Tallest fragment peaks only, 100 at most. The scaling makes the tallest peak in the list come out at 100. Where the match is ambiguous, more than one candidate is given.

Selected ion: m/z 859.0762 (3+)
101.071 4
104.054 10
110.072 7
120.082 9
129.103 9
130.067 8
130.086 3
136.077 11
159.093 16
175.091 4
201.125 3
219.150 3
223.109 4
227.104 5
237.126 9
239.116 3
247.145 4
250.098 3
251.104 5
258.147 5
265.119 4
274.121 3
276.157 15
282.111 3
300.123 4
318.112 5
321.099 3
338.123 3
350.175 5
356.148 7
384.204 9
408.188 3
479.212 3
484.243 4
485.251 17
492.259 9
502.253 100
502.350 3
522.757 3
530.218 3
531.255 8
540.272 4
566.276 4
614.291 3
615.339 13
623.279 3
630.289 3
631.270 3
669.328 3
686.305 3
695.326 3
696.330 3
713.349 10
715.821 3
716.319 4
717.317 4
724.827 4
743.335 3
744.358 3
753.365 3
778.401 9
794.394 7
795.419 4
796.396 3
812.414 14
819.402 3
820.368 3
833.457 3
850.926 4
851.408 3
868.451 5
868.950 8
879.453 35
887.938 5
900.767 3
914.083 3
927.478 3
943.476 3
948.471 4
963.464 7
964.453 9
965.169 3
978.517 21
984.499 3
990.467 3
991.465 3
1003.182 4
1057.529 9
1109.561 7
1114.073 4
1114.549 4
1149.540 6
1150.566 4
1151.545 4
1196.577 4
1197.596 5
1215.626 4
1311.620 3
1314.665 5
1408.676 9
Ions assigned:
502.253 y4
879.453 y7
978.517 y8
485.251 b4
159.093 immonium W
276.157 y2
615.339 y5
136.077 immonium Y
104.054 immonium M
778.401 y6
1408.676 y12
384.204 b3
129.103 y1-18
120.082 immonium F
237.126 TY-28 internal
130.067 y2-17^2
1109.561 y9
963.464 b8-18
110.072 immonium H
356.148 PEE internal
1149.540 b9-18
227.104 PE internal
258.147 y2-18
265.119 TY internal
1196.577 y10
300.123 PDS internal
247.145 b2
484.243 y4-18
724.827 b12-18^2
201.125 VT internal
1311.620 y11
696.330 y12-17^2
130.086 y1-17
219.150 a2
239.116 HT internal
282.111 PDS-18 internal
Match: FVHTPM[Oxidation]VH[Oxidation]WPDSMVTYIPEEK, probability 35% / FVHTPM[Oxidation]VHW[Oxidation]PDSMVTYIPEEK, probability 25% / FVHTPMVH[Oxidation]W[Oxidation]PDSMVTYIPEEK, probability 20% / FVHTP[Oxidation]M[Oxidation]VHWPDSMVTYIPEEK, probability 15%

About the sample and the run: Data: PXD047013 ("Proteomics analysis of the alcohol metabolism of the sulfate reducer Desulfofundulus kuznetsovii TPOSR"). Sample: Desulfofundulus sp. TPOSR. The sample: strain: TPOSR (DSM 110707); genome: GCF_011393055.1; material: cells; treatment: lactate (20 mM) as electron donor; time: mid-exponential phase. The protease used was trypsin. Acquisition details: instrument Orbitrap Exploris 480, fragmentation HCD.